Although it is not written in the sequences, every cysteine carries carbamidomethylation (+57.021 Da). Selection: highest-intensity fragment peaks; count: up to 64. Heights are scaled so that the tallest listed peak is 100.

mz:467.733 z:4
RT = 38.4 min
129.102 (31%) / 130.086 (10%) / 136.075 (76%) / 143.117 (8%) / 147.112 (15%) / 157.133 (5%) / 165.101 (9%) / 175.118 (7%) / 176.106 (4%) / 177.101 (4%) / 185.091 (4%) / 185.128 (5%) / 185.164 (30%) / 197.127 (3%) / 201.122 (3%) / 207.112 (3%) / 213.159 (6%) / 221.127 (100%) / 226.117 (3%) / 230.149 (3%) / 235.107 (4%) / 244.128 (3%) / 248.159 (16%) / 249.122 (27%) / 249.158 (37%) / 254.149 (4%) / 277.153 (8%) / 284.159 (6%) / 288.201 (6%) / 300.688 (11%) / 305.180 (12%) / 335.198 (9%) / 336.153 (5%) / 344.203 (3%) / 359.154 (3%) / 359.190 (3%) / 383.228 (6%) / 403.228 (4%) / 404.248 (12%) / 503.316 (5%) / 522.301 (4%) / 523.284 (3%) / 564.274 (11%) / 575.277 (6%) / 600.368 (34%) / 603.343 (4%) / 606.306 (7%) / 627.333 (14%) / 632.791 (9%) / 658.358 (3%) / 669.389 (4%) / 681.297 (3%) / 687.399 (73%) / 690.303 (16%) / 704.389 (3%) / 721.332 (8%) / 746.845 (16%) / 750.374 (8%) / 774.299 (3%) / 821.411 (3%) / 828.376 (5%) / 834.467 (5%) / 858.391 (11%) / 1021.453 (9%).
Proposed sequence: VIYLDDKYHDTQETK (0.99)
Chemical formula: C83H126N20O29 | Monoisotopic mass: 1866.9000 Da | Matched intensity: 37% | Cleavages seen: 11 of 14 | Observed mass: 1866.903 Da | Order taken from the database: V1-I2, T11-E13
Fragment matches: 147.112 -> y1; 248.159 -> y2; 606.306 -> y5; 721.332 -> y6; 858.391 -> y7; 1021.453 -> y8; 575.277 -> y9^2; 632.791 -> y10^2; 690.303 -> y11^2; 746.845 -> y12^2; 828.376 -> y13^2; 213.159 -> b2; 129.102 -> y1-H2O; 130.086 -> y1-NH3; 230.149 -> y2-H2O; 359.190 -> y3-H2O; 244.128 -> y4-H2O^2; 681.297 -> y11-H2O^2; 185.164 -> a2; 359.154 -> DDK internal; 136.075 -> imm(Y)

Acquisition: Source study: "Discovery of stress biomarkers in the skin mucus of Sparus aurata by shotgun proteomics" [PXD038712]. The sample derives from Sparus aurata. Sample conditions: material: skin mucus; treatment: hypoxia. Digest: trypsin. Measurements were performed with Q Exactive as the instrument.